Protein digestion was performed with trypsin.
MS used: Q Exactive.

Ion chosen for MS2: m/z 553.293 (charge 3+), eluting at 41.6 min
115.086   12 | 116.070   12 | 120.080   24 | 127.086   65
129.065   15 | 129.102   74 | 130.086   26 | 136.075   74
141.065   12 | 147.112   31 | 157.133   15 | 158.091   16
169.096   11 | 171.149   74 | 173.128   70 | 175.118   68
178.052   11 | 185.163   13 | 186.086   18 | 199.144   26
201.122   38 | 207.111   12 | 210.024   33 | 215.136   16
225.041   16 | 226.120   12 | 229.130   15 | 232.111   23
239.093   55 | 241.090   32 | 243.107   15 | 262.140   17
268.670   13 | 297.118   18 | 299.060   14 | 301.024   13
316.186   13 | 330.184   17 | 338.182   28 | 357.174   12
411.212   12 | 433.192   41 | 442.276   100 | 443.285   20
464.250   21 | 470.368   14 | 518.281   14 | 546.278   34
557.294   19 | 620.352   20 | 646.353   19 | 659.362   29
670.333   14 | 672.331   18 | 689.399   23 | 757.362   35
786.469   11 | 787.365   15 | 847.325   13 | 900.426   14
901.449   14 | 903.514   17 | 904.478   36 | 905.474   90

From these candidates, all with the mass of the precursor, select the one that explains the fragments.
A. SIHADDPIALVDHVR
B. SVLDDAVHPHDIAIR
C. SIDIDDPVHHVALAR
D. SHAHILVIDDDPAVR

It is D, SHAHILVIDDDPAVR. b and y ion matches: 3 for A, 1 for B, 2 for C and 10 for D.

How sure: 0.99
Interpreted peaks:
y1+ +R 175.12
y4+ +PAV 442.28
y5+ +D 557.29
y6+ +D 672.33
y7+ +D 787.37
y8+ +I 900.43
b4+ 433.19
b5+ +I 546.28
b6+ +L 659.36
b6++ 330.18
y1-NH3+ 158.09
a5+ 518.28